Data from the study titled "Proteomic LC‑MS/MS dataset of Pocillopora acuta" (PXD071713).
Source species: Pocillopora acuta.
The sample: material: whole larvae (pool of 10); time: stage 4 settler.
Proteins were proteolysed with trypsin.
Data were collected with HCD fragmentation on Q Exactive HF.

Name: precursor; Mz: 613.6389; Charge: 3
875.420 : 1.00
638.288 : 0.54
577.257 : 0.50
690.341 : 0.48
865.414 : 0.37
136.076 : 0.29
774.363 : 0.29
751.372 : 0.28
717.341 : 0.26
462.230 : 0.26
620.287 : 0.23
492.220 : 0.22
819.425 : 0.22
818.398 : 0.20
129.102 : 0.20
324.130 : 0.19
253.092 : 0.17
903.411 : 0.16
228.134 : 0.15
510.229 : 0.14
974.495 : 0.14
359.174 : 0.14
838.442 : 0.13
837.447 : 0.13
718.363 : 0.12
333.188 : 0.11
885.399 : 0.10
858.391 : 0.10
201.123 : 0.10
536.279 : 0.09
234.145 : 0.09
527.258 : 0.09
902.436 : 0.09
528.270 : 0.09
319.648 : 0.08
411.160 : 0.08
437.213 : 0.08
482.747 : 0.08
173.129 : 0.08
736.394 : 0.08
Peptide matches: {"DHASVQLNVGQIDETGR": 0.99}
Modified residues: none; Molecular formula: C75H123N25O29; Precursor mass error: +1.6 ppm; Explained intensity: 63%; Bonds covered: 13 of 16; Measured neutral mass: 1837.895 Da
Fragment annotation:
- 875.420: y8
- 638.288: b6
- 577.257: y5
- 690.341: y6
- 865.414: b8
- 751.372: b7
- 462.230: y4
- 492.220: b5-18
- 818.398: y7
- 324.130: b3
- 253.092: b2
- 228.134: internal-VQ
- 510.229: b5
- 974.495: y9
- 333.188: y3
- 858.391: y8-17
- 319.648: b6^2
- 411.160: b4
- 482.747: b9^2